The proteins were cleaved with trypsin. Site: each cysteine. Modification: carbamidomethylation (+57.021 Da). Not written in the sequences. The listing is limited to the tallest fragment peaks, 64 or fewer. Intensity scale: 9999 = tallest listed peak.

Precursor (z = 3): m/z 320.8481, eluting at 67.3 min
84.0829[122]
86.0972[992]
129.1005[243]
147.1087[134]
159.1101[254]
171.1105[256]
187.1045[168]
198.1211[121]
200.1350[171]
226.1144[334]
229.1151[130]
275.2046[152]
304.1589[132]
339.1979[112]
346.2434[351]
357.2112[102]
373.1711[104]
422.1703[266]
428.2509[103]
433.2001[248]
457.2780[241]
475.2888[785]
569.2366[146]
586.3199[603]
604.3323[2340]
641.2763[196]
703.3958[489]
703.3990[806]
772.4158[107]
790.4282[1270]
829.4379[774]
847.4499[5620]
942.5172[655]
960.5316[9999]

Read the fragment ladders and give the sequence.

Precursor m/z 320.8481 at 3+ works out to 959.522 Da neutral mass.

y ladder from the C-terminus, baseline water + proton = 19.018:
y2 275.2046: +256.1868 = perhaps K + K
y3 346.2434: +71.0388 = A
y4 475.2888: +129.0454 = E
y5 604.3323: +129.0435 = E
y6 703.3990: +99.0667 = V
y7 790.4282: +87.0292 = S
y8 847.4499: +57.0217 = G
End of the y ladder to MH+: 113.08 = L/I

Series: b; read from: N-terminus; start: a proton (1.007):
b2 171.1105: +170.1032 = a gap consistent with A + V, or G + L/I
b4 357.2112: +186.1007 = a gap consistent with S + V

What the steps support is LGSVEEA<gap 256.1868>; they leave the rest open. L is written for L/I.

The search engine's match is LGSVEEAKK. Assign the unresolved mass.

- KK: calculated 256.190, observed 256.1868
Calculated mass 959.529 Da; observed 959.522 Da.

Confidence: firm, 99%
What each peak is: imm L/I 86.0972, y1-H2O 129.1005, b2 171.1105, y2 275.2046, b4-H2O 339.1979, y3 346.2434, b4 357.2112, int. GSVE 373.1711, y4-H2O 457.2780, y4 475.2888, y5-H2O 586.3199, y5 604.3323, y6 703.3990, y7-H2O 772.4158, y7 790.4282, y8-H2O 829.4379, y8 847.4499, prec 960.5316